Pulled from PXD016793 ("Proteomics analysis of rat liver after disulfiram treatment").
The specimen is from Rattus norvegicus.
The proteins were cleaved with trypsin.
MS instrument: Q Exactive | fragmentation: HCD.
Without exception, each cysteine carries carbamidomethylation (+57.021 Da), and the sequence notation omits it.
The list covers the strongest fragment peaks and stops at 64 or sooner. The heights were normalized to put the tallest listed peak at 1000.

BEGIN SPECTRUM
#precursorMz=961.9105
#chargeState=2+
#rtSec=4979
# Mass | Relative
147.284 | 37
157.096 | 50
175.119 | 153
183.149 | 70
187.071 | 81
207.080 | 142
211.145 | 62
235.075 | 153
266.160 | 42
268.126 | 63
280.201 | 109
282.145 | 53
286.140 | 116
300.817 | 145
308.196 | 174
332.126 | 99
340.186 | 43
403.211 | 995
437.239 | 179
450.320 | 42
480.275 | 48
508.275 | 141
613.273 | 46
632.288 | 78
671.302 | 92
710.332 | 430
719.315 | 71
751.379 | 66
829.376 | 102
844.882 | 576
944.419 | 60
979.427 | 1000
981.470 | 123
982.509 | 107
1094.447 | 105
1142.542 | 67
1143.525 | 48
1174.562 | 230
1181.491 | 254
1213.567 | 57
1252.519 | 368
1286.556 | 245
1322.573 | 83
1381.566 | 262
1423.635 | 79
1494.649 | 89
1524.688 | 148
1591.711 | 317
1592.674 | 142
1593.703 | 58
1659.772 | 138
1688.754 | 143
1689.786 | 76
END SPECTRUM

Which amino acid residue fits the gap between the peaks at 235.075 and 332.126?
A difference of 97.051 is observed; it matches proline (P), residue mass 97.053.

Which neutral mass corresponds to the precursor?
Result 1921.806 Da; calc: (m/z − 1.00728) × 2.

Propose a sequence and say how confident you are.
M(ox)SPPLEASDPYSNDPMR
Certainty: 0.90
Other possibilities: -

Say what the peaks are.
979.43 -> y8 | 403.21 -> y3 | 844.88 -> y15 2+ | 1252.52 -> y11 | 1591.71 -> y14 | 1381.57 -> y12 | 1181.49 -> y10 | 437.24 -> internal PPLE | 308.20 -> internal PPL | 235.08 -> b2 | 175.12 -> y1 | 1688.75 -> y15 | 207.08 -> a2 | 508.28 -> internal PPLEA | 1094.45 -> y9 | 829.38 -> b8 | 332.13 -> b3 | 671.30 -> b6 | 1494.65 -> y13 | 632.29 -> y5 | 719.32 -> y6 | 183.15 -> internal PL-CO | 268.13 -> b3-CH4SO | 211.15 -> internal PL | 282.15 -> internal SPP | 340.19 -> internal PLE